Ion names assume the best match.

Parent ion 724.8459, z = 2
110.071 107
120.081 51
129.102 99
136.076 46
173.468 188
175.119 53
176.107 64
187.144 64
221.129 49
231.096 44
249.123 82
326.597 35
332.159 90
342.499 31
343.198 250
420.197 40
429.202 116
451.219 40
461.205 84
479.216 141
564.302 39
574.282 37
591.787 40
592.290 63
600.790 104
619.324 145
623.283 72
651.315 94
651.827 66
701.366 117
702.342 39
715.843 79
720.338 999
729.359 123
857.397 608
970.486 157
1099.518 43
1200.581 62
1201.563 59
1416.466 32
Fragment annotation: 110.071 = imm H | 120.081 = imm F | 175.119 = y1 | 221.129 = a2 | 249.123 = b2 | 332.159 = b3-H2O | 420.197 = y7-H2O^2+ | 429.202 = y7^2+ | 451.219 = a4 | 461.205 = b4-H2O | 479.216 = b4 | 574.282 = b5-H2O | 591.787 = y10-H2O^2+ | 600.790 = y10^2+ | 623.283 = y5 | 651.315 = y11^2+ | 701.366 = a6 | 715.843 = parent-H2O^2+ | 720.338 = y6 | 729.359 = b6 | 857.397 = y7 | 970.486 = y8 | 1099.518 = y9 | 1200.581 = y10
Sequences that fit:
1. FTTEIHPSC[Carboxymethyl]VTR, confident
Precursor error: +0.5 ppm
Intensity explained: 73%
Backbone bonds with an ion: 8 of 11
Organism: Homo sapiens
Precursor neutral mass: 1447.677 Da

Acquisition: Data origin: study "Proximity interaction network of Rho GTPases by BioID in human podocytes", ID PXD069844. The sample material stems from Homo sapiens. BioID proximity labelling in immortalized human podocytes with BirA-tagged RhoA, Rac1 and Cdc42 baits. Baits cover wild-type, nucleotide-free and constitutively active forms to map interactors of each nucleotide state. Experimental condition: material: immortalized podocytes, streptavidin pulldown; treatment: BioID bait Rac1; genotype: nucleotide-free mutant. Digestion protease: trypsin. Instrument for these spectra: Orbitrap Fusion.